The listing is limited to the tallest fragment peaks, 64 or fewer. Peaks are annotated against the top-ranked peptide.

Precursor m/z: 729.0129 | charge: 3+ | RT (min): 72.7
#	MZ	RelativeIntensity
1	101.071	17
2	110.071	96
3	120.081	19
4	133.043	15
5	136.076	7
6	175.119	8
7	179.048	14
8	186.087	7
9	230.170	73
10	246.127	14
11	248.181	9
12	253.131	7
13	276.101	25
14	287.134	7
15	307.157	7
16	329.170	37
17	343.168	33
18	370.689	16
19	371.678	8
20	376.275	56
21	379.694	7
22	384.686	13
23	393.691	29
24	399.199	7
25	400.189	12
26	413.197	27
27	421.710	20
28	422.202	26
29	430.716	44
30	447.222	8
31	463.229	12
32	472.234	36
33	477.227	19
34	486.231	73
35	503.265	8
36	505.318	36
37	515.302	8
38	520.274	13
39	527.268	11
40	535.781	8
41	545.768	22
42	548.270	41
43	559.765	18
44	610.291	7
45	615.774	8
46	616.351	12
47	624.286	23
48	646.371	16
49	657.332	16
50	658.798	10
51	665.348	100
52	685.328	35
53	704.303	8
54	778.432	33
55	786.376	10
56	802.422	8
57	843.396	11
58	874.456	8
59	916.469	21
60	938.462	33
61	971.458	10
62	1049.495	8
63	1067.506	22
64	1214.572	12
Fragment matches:
ion	m/z
y1	376.275
y2	505.318
y3	665.348
y4	778.432
y5	938.462
y6	1067.506
y7	1214.572
b2	447.222
b3	548.270
b4	685.328
b4^2+	343.168
b5	786.376
b5^2+	393.691
b6	843.396
b6^2+	422.202
b7	971.458
b7^2+	486.231
b8^2+	559.765
b9^2+	624.286
b10^2+	704.303
y6-H2O	1049.495
b5-H2O^2+	384.686
b6-H2O^2+	413.197
b7-H2O^2+	477.227
b9-NH3^2+	615.774
a3	520.274
a4	657.332
int GQ	186.087
int TGQ	287.134
immonium Q	101.071
immonium H	110.071
immonium F	120.081
immonium C(cam)	133.043
intact tag	230.170
Possible sequences:
1. (tmt)-C(cam)GTHTGQFEC(cam)IC(cam)EK(tmt) (confidence 0.99)
PTMs: a TMT 6/10/11-plex tag on the N-terminus, carbamidomethylation on C1, carbamidomethylation on C10, carbamidomethylation on C12 and a TMT 6/10/11-plex tag on K14
Elemental formula: C85[13C]8H147N23[15N]2O29S3
Monoisotopic mass: 2184.0168 Da
Precursor error: +0.0 ppm
Protein: Sushi, von Willebrand factor type A, EGF and pentraxin domain-containing protein 1 (Svep1, A2AVA0)
Position in protein: 297-310
Species: Mus musculus
Order taken from the database: C1-G2

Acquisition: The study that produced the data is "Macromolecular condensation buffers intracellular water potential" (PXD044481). The material is from Mus musculus. Sample conditions: material: primary lung fibroblasts; tmt channels: control, hypoosmotic, hyperosmotic, low temperature, high temperature (duplicates) mixed in one run. Proteolysis: trypsin. Fragment spectra were generated by HCD and measured on Q Exactive.